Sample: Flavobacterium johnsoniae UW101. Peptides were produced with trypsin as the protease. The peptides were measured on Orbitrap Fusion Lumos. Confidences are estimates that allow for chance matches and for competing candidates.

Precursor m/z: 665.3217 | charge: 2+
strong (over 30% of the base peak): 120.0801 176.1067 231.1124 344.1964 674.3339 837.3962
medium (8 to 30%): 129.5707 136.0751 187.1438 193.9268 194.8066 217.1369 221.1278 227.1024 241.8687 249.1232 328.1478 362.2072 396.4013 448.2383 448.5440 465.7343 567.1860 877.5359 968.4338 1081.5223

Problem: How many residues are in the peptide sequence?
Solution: It contains 11 residues.

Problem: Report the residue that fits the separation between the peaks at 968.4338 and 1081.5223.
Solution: Difference 113.0885, in line with leucine or isoleucine (L/I) (residue mass 113.0841).

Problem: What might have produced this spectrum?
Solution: FTLMYPETAEK
Confidence: 99%
Competing matches: -

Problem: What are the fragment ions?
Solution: 448.2383 is y4, 674.3339 is y6, 837.3962 is y7, 968.4338 is y8, 1081.5223 is y9, 249.1232 is b2, 362.2072 is b3, 231.1124 is b2-H2O, 344.1964 is b3-H2O, 221.1278 is a2, 227.1024 is int PE, 328.1478 is int PET, 120.0801 is Imm-F, 136.0751 is Imm-Y

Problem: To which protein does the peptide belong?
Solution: Peptidase family S33-like protein (Fjoh_2626, A5FGM2), residues 149 to 159.

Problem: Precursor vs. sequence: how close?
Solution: Error in ppm: -2.5 (calculated m/z 665.3234).